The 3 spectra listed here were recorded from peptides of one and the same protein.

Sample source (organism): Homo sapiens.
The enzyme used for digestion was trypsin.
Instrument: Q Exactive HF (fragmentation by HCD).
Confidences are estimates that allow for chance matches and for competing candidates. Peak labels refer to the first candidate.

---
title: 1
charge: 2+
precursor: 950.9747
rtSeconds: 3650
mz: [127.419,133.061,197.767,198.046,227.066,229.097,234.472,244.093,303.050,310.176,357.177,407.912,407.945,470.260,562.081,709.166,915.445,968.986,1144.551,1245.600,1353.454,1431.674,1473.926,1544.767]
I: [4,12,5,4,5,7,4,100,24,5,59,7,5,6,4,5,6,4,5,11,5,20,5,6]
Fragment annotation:
m/z 227.066: b2-NH3
m/z 244.093: b2
m/z 310.176: y2
m/z 357.177: b3
m/z 470.260: b4
m/z 915.445: y7
m/z 1144.551: y9
m/z 1245.600: y10
m/z 1431.674: y11
m/z 1544.767: y12
Possible identities:
  DQLIWTQTYEEALYK (prob. 0.99)

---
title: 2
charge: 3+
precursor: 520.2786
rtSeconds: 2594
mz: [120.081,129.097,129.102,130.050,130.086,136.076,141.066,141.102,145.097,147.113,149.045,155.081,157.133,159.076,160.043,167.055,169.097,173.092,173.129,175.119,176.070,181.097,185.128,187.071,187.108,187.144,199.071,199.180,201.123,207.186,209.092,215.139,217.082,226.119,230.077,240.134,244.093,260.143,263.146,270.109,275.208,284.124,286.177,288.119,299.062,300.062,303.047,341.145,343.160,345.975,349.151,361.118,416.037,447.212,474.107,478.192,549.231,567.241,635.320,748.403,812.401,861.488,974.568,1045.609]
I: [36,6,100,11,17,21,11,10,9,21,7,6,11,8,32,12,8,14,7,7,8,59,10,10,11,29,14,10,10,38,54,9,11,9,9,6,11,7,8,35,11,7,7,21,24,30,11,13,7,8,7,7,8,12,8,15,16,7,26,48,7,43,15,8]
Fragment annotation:
m/z 129.102: y1-H2O
m/z 130.086: y1-NH3
m/z 147.113: y1
m/z 209.092: b2-H2O
m/z 270.109: int(ADT-H2O)
m/z 275.208: y2
m/z 284.124: int(PAD)
m/z 286.177: int(TAL)
m/z 288.119: int(ADT)
m/z 343.160: int(LDN)
m/z 361.118: int(DNM)
m/z 567.241: b6-H2O
m/z 635.320: y5
m/z 748.403: y6
m/z 861.488: y7
m/z 974.568: y8
m/z 1045.609: y9
Possible identities:
  EPADTALLLDNMKK (prob. 0.99)

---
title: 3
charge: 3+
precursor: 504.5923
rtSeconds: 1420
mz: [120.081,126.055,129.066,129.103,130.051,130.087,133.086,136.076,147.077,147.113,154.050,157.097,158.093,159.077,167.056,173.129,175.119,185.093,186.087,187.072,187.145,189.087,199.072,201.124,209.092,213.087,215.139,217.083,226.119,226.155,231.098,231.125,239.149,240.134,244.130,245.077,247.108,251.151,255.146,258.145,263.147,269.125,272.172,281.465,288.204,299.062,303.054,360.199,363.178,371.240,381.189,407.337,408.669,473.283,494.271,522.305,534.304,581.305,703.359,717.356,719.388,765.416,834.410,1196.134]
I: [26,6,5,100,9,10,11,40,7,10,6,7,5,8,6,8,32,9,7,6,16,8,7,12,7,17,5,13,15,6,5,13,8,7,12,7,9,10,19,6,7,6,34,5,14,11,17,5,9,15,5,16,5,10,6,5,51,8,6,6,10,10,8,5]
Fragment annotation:
m/z 136.076: immonium Y
m/z 158.093: y1-NH3
m/z 175.119: y1
m/z 226.119: b2-H2O
m/z 244.130: b2
m/z 255.146: y2-NH3
m/z 272.172: y2
m/z 360.199: y6++
m/z 363.178: b3-H2O
m/z 371.240: y3
m/z 381.189: b3
m/z 494.271: b4
m/z 534.304: y4
m/z 581.305: b5
m/z 719.388: y6
m/z 834.410: y7
Possible identities:
  DKHLSPDGQYVPR (prob. 0.99)

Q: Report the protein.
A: Anterior gradient protein 2 homolog (AGR2, O95994).

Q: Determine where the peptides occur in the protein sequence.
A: DQLIWTQTYEEALYK (50-64), DKHLSPDGQYVPR (115-127), EPADTALLLDNMKK (153-166).

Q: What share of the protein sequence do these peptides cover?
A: 42 of its 175 residues (24%).